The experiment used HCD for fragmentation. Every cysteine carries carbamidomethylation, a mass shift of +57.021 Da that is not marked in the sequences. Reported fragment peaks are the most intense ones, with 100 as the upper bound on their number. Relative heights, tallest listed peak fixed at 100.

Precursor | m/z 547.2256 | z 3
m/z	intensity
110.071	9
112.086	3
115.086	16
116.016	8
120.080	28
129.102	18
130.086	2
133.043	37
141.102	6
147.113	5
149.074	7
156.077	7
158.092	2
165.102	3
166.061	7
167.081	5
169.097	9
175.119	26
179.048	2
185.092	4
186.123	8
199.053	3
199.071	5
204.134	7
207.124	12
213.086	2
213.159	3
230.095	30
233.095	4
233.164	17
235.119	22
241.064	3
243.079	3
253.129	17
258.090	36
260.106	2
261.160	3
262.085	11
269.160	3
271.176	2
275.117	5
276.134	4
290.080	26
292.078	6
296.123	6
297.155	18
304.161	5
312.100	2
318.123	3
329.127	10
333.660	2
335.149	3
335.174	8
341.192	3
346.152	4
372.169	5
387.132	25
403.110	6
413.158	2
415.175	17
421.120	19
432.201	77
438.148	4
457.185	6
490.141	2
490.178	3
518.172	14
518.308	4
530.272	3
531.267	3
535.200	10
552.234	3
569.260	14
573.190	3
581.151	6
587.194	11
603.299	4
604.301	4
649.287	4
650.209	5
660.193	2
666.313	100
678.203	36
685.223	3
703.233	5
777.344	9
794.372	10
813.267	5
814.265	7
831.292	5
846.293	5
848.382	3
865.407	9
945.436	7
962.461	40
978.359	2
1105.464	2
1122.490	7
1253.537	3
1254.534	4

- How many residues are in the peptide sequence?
  Number of residues: 13.

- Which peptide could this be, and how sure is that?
  PCEMCPAQPHPCR
Certainty: confident
Next best: nothing close

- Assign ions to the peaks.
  [(666.313, "y5"), (432.201, "y3"), (962.461, "y8"), (133.043, "imm(C(cam))"), (258.090, "b2"), (678.203, "b5"), (230.095, "a2"), (175.119, "y1"), (290.080, "internal CE"), (387.132, "b3"), (235.119, "internal PH"), (421.120, "internal CEM"), (297.155, "internal PAQ"), (415.175, "y3-NH3"), (569.260, "y4"), (518.172, "b4"), (207.124, "internal PH-CO"), (262.085, "internal CE-CO"), (794.372, "y6"), (329.127, "internal CPA"), (110.071, "imm(H)"), (169.097, "internal PA"), (865.407, "y7"), (777.344, "y6-NH3"), (945.436, "y8-NH3"), (1122.490, "y9"), (292.078, "internal MC"), (141.102, "internal PA-CO"), (403.110, "internal CEM-H2O"), (457.185, "internal CPAQ"), (581.151, "internal CEMC"), (650.209, "a5"), (846.293, "b7"), (1254.534, "y10 isotope"), (649.287, "y5-NH3"), (1253.537, "y10"), (490.178, "a4"), (848.382, "y7-NH3"), (335.149, "y2"), (318.123, "y2-NH3"), (531.267, "internal PAQPH"), (552.234, "y4-NH3"), (112.086, "imm(R-NH3)"), (158.092, "y1-NH3"), (660.193, "b5-H2O"), (1105.464, "y9-NH3"), (333.660, "y5++")]

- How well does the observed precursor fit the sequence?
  +1.6 ppm, based on a calculated m/z of 547.2247.

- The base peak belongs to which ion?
  Ion y5 is the peak at m/z 666.313: the last 5 residues (PHPCR), charge 1+.

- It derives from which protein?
  Fibrillin-1 (FBN1, P35555), residues 220 to 232.

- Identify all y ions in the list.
  y1, y2, y3, y4, y5, y6, y7, y8, y9 and y10.